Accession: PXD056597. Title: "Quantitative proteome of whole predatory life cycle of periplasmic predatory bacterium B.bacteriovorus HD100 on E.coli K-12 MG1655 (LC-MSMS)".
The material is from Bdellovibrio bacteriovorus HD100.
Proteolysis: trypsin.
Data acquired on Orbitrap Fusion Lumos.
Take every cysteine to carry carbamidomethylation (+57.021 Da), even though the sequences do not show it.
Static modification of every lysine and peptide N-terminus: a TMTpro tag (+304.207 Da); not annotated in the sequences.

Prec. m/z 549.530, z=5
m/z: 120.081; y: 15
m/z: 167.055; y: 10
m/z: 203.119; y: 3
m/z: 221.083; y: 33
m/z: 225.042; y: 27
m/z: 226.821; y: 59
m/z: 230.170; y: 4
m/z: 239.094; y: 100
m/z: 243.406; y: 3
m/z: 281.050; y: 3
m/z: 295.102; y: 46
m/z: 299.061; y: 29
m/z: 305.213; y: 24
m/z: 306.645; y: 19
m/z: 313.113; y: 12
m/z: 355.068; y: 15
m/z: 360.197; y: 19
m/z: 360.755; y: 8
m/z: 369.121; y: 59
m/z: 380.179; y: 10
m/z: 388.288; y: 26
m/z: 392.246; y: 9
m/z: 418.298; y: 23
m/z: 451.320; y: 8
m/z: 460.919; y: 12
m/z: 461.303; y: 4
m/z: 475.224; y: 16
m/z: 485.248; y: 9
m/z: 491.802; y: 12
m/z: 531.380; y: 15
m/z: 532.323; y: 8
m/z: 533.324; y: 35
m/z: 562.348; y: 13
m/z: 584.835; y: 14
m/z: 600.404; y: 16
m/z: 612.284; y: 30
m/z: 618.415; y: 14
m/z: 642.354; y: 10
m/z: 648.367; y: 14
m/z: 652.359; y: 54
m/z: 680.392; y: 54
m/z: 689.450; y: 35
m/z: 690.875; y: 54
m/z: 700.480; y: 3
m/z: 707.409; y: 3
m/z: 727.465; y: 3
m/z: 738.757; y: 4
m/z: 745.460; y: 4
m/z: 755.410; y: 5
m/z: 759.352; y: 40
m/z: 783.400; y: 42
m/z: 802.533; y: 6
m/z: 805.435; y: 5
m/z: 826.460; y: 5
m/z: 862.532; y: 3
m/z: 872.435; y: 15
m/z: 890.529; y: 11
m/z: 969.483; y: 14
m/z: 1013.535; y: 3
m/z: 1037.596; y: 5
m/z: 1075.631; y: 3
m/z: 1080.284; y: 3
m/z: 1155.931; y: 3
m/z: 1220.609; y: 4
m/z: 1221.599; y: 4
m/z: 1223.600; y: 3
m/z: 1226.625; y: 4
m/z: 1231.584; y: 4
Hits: {"LISALEKPDADFDKLR": "99%"}
Modified residues: only the fixed ones | Calculated monoisotopic mass: 2742.6102 Da | Cleavages seen: 10 of 15 | Protein: Chemotaxis protein (Bd0663, Q6MQ24) | Protein positions: 135-150 | Taxon: Bdellovibrio bacteriovorus | Order not shown by the fragments: E6-K7, A10-D11, F12-D13, K14-R16
Ions assigned:
360.755 y3++ +KLR
491.802 y5++ +FD
584.835 y7++ +AD
642.354 y8++ +D
690.875 y9++ +P
460.919 y9+++
418.298 b1 +L
531.380 b2 +I
618.415 b3 +S
689.450 b4 +A
802.533 b5 +L
600.404 b3-H2O
120.081 immonium F
305.213 intact tag
Apparently also in the isolation window: LDFPLFHDQGR (3+), giving y3 360.197, y4 475.224, b2 533.324, y5 612.284, b3 680.392, y6 759.352, y7 872.435, b5 890.529, y8 969.483, b6 1037.596, y10 1231.584